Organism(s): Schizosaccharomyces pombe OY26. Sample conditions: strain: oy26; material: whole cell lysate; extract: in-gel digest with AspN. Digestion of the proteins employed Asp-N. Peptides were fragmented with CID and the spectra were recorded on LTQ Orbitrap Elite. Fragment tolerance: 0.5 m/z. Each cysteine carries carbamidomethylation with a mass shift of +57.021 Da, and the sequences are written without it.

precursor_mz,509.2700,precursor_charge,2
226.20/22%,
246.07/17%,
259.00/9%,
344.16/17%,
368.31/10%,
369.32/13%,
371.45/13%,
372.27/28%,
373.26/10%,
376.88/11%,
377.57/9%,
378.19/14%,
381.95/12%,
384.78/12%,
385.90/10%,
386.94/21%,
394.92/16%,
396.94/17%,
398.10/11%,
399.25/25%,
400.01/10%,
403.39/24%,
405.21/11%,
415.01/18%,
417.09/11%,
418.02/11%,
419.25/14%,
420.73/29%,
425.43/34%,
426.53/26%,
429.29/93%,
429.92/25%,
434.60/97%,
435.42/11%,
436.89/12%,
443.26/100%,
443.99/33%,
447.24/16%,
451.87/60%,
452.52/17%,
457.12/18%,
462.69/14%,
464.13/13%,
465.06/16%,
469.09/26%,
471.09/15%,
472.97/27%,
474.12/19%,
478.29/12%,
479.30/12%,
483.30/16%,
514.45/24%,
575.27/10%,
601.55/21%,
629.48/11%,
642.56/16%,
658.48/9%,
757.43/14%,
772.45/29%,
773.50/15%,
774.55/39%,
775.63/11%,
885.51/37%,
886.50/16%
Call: DKKAASGNIN
Reliability: 0.99
Mods: none | Formula: C41H72N14O16 | Theoretical neutral mass: 1016.5251 Da | Protein match: Zuotin (zuo1, Q9Y7I8) | Species: Schizosaccharomyces pombe | Precursor neutral mass: 1016.525 Da
Fragment matches:
b_2-18 226.20
y_2 246.07
b_3 372.27
b_3 iso1 373.26
y_4-18 399.25
b_4 443.26
y_9^2 451.87
y_6 575.27
b_7 658.48
y_8-17 757.43
b_8 772.45
b_8 iso1 773.50
y_8 774.55
y_8 iso1 775.63
b_9 885.51
b_9 iso1 886.50